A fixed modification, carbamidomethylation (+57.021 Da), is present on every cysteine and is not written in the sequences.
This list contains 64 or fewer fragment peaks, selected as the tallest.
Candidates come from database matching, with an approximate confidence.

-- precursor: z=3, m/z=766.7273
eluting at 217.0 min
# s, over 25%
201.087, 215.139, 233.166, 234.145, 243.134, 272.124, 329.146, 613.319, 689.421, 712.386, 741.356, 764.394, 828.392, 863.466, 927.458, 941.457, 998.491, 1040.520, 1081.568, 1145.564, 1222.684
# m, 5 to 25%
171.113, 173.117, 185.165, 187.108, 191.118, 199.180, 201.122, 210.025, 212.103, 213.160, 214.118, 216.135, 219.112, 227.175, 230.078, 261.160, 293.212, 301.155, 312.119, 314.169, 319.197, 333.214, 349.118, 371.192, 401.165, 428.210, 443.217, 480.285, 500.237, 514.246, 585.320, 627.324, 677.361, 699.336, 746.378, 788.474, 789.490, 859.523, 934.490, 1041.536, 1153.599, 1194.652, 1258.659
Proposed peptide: LEAEAVVNDVLFAVSNM[+15.9949]FVSK (high, 99%)
PTMs: oxidation on M17 | Molecular formula: C103H164N24O33S | Theoretical neutral mass: 2297.1613 Da | Cleavages seen: 17 of 20 | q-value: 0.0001 | Source protein: GSK3B interacting protein (GSKIP, A0A674HI87)
Peak assignments:
828.39 → y7
234.15 → y2
243.13 → b2
215.14 → a2
927.46 → y8
613.32 → b6
998.49 → y9
941.46 → b9
1145.56 → y10
764.39 → y7-CH4SO
329.15 → int VND
233.17 → int LF-CO
1040.52 → b10
201.09 → int EA
1081.57 → y10-CH4SO
741.36 → y6
712.39 → b7
863.47 → y8-CH4SO
272.12 → int AEA
314.17 → b3
219.11 → int FA
1258.66 → y11
514.25 → b5
230.08 → int ND
1153.60 → b11
213.16 → int VL
261.16 → int LF
371.19 → int AEAV
185.17 → int VL-CO
333.21 → y3
349.12 → int SNM[+15.9949]
191.12 → int FA-CO
480.29 → y4
171.11 → int AV
677.36 → y6-CH4SO
585.32 → a6
443.22 → b4
214.12 → int VN
627.32 → y5
216.14 → y2-H2O
187.11 → int VS
428.21 → int VVND
1194.65 → y11-CH4SO
401.17 → int EAEA

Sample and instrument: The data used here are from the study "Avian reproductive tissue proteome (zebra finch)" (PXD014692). The biological source of the sample is Taeniopygia guttata. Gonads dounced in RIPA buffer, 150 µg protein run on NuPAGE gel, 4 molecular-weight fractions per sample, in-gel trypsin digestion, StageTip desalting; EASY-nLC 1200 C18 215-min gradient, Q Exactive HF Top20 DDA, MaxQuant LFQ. Sample details: run type: fraction series; extract: RIPA buffer protein extract, SDS-PAGE in-gel tryptic digest. Protein cleavage by trypsin. Fragment ions were generated by HCD.